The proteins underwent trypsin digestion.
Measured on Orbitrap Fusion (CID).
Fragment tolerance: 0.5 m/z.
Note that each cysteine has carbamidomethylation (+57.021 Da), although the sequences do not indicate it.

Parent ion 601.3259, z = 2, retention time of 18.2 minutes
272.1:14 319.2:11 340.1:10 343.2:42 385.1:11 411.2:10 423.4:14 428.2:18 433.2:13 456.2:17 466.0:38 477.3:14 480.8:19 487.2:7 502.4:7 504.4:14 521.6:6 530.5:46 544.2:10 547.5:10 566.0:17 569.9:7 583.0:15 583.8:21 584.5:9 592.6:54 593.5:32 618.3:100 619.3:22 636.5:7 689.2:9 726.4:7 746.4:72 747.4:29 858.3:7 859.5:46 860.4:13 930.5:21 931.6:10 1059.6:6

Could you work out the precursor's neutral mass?
1200.637 Da, found by subtracting 1.00728 from the m/z and multiplying the difference by 2.

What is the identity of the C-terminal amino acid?
Arginine, symbol R.

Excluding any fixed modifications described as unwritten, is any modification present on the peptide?
Modifications to report: none.

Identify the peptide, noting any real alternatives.
AAEALKNANSGR
Probability: 0.99
Alternative assignments: none close

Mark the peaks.
272.1 b3, 319.2 y3, 343.2 b4, 428.2 a5, 433.2 y4, 456.2 b5, 466.0 y9++, 487.2 y5-NH3, 504.4 y5, 530.5 y10++, 566.0 y11++, 592.6 p-H2O++, 618.3 y6, 619.3 y6 13C, 746.4 y7, 747.4 y7 13C, 859.5 y8, 860.4 y8 13C, 930.5 y9, 931.6 y9 13C, 1059.6 y10

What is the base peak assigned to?
The ion at m/z 618.3 is y6, corresponding to the last 6 residues (NANSGR), charge 1+.

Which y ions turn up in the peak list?
y3, y4, y5, y6, y7, y8, y9, y10 and y11.

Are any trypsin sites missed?
Missed sites: 1, after K6.

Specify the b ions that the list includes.
b3, b4 and b5.